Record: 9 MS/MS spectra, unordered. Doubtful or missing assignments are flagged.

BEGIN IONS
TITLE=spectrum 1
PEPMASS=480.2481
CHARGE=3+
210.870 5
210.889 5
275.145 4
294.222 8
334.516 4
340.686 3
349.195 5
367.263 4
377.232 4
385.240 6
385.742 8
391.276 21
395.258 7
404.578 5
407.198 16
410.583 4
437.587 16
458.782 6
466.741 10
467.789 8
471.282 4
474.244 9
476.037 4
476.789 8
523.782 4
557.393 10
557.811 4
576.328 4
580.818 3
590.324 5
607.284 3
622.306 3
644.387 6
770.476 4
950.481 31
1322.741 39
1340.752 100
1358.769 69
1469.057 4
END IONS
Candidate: ER[Label:13C(6)]DQR[Label:13C(6)]PSS[Phospho]PIR[Label:13C(6)], 90% or ER[Label:13C(6)]DQR[Label:13C(6)]PS[Phospho]SPIR[Label:13C(6)], 10%
The doubt is over which residue is modified.
Organism: Homo sapiens
Fragment ions, assuming the first: b2-NH3 = 275.145; y2 = 294.222; b5-NH3²⁺ = 340.686; b5²⁺ = 349.195; y3 = 391.276; b3 = 407.198; y8-H3PO4²⁺ = 467.789; parent-H2O³⁺ = 474.244; b10-H3PO4²⁺ = 580.818; y6-H3PO4 = 644.387; b8-H3PO4 = 950.481

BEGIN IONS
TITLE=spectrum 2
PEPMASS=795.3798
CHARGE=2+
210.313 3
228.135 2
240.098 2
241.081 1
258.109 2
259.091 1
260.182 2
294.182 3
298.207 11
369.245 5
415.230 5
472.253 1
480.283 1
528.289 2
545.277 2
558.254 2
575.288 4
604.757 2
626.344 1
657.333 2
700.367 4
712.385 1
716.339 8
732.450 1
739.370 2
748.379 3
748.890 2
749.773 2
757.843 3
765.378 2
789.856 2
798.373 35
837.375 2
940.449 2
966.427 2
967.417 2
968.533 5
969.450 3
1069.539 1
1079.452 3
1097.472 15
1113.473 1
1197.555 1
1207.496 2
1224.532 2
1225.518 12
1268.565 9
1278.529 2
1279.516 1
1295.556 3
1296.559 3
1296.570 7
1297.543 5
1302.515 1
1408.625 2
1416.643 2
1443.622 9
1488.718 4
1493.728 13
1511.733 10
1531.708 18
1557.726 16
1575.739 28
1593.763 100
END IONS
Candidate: R[Label:13C(6)]PAEDMEEEQAFK[Label:2H(4)], 55%
Fragment ions: b2 = 260.182; y2 = 298.207; y3 = 369.245; b5 = 575.288; y5 = 626.344; y9-NH3 = 1113.473

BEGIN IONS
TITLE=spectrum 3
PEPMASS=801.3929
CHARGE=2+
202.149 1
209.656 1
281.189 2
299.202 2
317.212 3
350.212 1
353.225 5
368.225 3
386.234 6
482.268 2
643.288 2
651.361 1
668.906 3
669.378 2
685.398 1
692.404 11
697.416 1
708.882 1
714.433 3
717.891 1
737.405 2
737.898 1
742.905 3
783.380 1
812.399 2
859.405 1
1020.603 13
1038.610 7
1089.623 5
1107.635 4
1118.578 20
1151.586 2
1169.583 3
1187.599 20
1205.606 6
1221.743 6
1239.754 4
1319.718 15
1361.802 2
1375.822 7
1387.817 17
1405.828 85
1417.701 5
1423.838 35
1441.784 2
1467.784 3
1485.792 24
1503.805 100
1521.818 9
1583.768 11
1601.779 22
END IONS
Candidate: S[Phospho]PK[Label:2H(4)]SPR[Label:13C(6)]S[Phospho]PLEATR[Label:13C(6)], 65% or SPK[Label:2H(4)]S[Phospho]PR[Label:13C(6)]S[Phospho]PLEATR[Label:13C(6)], 35%
The doubt is over which residue is modified.
Organism: Homo sapiens
Fragment ions, assuming the first: b3-H3PO4 = 299.202; internal-PK[Label:2H(4)]S = 317.212; y3 = 353.225; b4-H3PO4 = 386.234; y4 = 482.268; y12-H3PO4²⁺ = 668.906; y6 = 692.404; y12²⁺ = 717.891; y7 = 859.405; y9-H3PO4 = 1020.603; y10-H3PO4 = 1107.635; y9 = 1118.578; b10-H3PO4 = 1151.586; y10-H2O = 1187.599; y10 = 1205.606; y11-H3PO4 = 1239.754; y11-H2O = 1319.718; parent = 1601.779

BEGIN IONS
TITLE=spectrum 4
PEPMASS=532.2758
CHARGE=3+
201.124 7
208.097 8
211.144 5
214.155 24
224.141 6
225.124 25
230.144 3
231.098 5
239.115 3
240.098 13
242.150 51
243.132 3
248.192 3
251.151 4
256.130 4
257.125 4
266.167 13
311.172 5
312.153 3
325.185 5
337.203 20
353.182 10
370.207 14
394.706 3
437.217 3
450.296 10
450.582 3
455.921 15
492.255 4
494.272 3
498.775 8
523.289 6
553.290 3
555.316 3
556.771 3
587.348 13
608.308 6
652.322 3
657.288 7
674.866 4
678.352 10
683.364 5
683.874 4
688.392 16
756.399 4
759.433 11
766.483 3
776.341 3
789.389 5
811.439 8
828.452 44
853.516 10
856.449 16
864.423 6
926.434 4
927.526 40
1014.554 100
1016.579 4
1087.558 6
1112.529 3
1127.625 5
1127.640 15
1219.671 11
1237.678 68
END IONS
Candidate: LQQLSVS[Phospho]ATHLADK[Label:2H(4)], 99%
Organism: Homo sapiens
Fragment ions: internal-LS = 201.124; a2 = 214.155; b2-H2O = 224.141; b2-NH3 = 225.124; internal-TH = 239.115; b2 = 242.150; internal-HL = 251.151; internal-QQ = 257.125; y2 = 266.167; y3 = 337.203; b3-NH3 = 353.182; b3 = 370.207; internal-HLAD = 437.217; y10²⁺ = 556.771; y5 = 587.348; y6 = 688.392; y7 = 759.433; y8-H3PO4 = 828.452; y8 = 926.434; y9-H3PO4 = 927.526; y10-H3PO4 = 1014.554; y10 = 1112.529; y11-H3PO4 = 1127.640

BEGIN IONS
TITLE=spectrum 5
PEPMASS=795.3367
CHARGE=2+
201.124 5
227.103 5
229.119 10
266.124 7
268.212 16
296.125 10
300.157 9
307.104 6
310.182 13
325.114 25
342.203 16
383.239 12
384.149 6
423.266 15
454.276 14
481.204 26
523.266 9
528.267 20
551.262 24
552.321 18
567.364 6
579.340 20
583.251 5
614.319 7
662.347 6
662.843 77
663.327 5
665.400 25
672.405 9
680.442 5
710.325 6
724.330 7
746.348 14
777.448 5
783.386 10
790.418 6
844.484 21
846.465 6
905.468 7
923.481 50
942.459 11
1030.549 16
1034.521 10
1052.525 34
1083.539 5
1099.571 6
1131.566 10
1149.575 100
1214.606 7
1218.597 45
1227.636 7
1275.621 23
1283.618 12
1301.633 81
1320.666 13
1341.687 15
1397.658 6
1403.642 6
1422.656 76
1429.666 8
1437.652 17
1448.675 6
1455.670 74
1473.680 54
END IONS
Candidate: DGTS[Phospho]PEEEIEIER[Label:13C(6)], 95%
Organism: Homo sapiens
Fragment ions: y2 = 310.182; y3 = 423.266; y5 = 665.400; parent-H3PO4²⁺ = 746.348; y7-H2O = 905.468; y7 = 923.481; y8-H2O = 1034.521; y8 = 1052.525; y9-H2O = 1131.566; y9 = 1149.575; y10-H3PO4 = 1218.597

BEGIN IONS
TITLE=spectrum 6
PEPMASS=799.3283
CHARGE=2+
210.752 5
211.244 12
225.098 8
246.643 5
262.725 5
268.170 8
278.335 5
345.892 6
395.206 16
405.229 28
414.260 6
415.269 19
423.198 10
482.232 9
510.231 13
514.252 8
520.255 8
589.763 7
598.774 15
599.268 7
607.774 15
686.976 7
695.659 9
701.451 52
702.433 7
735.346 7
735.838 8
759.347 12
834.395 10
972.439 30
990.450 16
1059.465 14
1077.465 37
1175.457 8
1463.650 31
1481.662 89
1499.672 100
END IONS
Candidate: GLDHSSS[Phospho]WQDHSR[Label:13C(6)], 55% or GLDHSS[Phospho]SWQDHSR[Label:13C(6)], 45%
The doubt is over which residue is modified.
Organism: Homo sapiens
Fragment ions, assuming the first: y2 = 268.170; a4 = 395.206; y3 = 405.229; b4 = 423.198; a5 = 482.232; b5 = 510.231; y4 = 520.255; y10-H3PO4²⁺ = 607.774; y6 = 834.395; y8-H3PO4 = 990.450; y9-H3PO4 = 1077.465; y9 = 1175.457

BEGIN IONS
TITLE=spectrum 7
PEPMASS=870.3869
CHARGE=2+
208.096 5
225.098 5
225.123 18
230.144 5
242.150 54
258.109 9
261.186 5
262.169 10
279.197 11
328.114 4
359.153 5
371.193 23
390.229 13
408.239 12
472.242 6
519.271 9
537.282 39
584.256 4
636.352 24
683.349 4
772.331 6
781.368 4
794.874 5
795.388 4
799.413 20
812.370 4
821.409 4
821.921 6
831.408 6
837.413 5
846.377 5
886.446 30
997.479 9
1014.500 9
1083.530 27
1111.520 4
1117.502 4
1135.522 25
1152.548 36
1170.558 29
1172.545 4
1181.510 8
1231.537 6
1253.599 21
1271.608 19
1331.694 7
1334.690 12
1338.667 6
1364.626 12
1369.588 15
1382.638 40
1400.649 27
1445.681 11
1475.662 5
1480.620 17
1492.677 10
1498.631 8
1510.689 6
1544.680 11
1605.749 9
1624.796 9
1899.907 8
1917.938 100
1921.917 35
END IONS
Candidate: LQETSS[Phospho]QSYVEEQK[Label:2H(4)], 98%
Organism: Homo sapiens
Fragment ions: b2-NH3 = 225.123; b2 = 242.150; internal-QE = 258.109; y2-H2O = 261.186; y2-NH3 = 262.169; y2 = 279.197; b3 = 371.193; y3-H2O = 390.229; y3 = 408.239; b4 = 472.242; y4-H2O = 519.271; y4 = 537.282; y5 = 636.352; y6 = 799.413; y7 = 886.446; y8-NH3 = 997.479; y8 = 1014.500; y9-H3PO4 = 1083.530; y10-H3PO4 = 1170.558; y9 = 1181.510; y11-H3PO4 = 1271.608; y11 = 1369.588; y12-H3PO4 = 1400.649; y12-H2O = 1480.620; y12 = 1498.631

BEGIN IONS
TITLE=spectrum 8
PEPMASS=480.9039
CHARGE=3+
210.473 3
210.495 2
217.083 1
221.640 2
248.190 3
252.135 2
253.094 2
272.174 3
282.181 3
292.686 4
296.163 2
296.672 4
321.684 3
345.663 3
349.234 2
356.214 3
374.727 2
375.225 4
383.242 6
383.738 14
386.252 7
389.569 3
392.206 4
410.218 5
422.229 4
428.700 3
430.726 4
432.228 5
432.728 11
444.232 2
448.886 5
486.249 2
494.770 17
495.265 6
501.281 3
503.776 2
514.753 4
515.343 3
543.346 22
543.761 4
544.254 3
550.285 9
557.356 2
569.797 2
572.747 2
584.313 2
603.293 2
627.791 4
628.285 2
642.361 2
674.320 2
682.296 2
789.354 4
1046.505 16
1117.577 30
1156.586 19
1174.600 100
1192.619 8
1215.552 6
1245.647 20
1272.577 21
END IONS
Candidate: unknown

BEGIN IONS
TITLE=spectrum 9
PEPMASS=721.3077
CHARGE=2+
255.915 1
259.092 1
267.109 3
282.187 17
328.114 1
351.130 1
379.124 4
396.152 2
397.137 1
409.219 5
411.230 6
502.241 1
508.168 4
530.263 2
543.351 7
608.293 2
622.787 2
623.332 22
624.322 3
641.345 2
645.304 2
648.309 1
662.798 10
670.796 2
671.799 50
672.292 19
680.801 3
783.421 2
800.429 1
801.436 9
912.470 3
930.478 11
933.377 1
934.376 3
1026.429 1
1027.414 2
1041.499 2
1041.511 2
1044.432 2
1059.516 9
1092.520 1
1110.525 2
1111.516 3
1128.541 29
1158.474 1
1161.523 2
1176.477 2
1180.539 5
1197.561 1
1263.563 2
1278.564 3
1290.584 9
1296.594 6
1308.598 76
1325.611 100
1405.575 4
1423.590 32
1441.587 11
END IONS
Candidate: QSS[Phospho]EEEEK[Label:2H(4)]ETR[Label:13C(6)], 80% or QS[Phospho]SEEEEK[Label:2H(4)]ETR[Label:13C(6)], 20%
The doubt is over which residue is modified.
Organism: Homo sapiens
Fragment ions, assuming the first: y2 = 282.187; y3 = 411.230; y8²⁺ = 530.263; y4 = 543.351; y10-H3PO4²⁺ = 608.293; y6-H2O = 783.421; y6 = 801.436; y7-H2O = 912.470; y7 = 930.478; y8-H2O = 1041.511; y8 = 1059.516; y9-H3PO4 = 1128.541

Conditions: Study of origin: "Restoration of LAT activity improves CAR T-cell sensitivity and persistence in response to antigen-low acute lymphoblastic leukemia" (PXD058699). The sample originates from Homo sapiens. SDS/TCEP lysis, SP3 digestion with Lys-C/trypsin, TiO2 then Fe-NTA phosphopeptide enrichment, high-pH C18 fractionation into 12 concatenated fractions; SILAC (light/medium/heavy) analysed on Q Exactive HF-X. Proteolysis was carried out with trypsin. Mass spectrometer used: Q Exactive HF-X. Where isotope peaks gave a fragment's charge, it was converted to its singly charged m/z.